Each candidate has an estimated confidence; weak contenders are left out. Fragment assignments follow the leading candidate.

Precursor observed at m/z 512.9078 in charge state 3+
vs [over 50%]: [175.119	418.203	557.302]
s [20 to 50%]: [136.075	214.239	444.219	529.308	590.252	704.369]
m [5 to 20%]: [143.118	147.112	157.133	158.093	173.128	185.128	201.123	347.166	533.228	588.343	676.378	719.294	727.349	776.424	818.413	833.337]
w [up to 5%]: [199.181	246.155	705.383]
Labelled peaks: 158.093 y1-NH3+ | 175.119 y1+ | 347.166 y3+ | 418.203 y4+ | 444.219 b4+ | 529.308 a5+ | 533.228 y5+ | 557.302 b5+ | 590.252 y6+ | 676.378 a6+ | 704.369 b6+ | 719.294 y7+ | 818.413 b7+ | 833.337 y8+
First choice: RGETLFNEGDAGDR
How sure: high
Other possibilities: none
PTMs: none
Theoretical neutral mass: 1535.6964 Da
Precursor mass error: +3.3 ppm
Cleavages seen: 9 of 13
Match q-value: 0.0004
Measured neutral mass: 1535.702 Da
Order taken from the database: R1-T4, G12-D13

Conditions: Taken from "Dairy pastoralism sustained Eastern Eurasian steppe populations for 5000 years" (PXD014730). Experimental condition: organism: Homo sapiens (ancient); material: dental calculus; extract: demineralized, SP3 protein extraction. Protein cleavage by trypsin. For these measurements the instrument was Q Exactive.